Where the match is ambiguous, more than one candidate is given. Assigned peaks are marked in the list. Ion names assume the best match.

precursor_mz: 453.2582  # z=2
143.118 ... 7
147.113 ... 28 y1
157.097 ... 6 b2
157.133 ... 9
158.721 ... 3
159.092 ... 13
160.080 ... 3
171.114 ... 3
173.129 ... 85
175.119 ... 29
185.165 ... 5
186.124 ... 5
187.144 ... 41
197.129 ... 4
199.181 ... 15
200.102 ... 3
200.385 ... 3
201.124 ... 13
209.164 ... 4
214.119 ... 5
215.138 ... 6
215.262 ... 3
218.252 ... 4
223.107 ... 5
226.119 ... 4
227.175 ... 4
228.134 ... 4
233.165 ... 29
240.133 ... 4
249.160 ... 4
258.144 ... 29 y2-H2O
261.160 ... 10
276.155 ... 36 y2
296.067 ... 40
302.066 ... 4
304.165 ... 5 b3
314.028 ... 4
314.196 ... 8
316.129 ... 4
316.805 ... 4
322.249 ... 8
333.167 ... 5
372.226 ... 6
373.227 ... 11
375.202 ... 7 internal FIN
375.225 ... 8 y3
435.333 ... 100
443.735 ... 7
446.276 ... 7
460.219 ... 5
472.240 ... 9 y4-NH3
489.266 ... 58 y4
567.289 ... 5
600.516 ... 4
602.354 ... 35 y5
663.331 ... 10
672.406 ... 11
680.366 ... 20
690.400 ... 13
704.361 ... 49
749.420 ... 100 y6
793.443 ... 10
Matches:
1. GVFINVEK [almost certain]
Chemical formula: C42H68N10O12 | Precursor error: +0.0 ppm | Intensity explained: 33% | Cleavages seen: 6 of 7 | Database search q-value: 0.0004 | From protein: Exocyst complex component 1 (Exoc1, Q8R3S6) | Position in protein: 708-715 | Precursor neutral mass: 904.502 Da

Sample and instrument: Organism of origin: Mus musculus. Sample details: material: RNA pull-down eluate from differentiated neuronal cell lysate; extract: desthiobiotinylated RNA affinity purification. Digestion protease: trypsin. Measured on Q Exactive HF. Processing: isotope clusters collapsed and converted to charge 1; other peaks left as measured.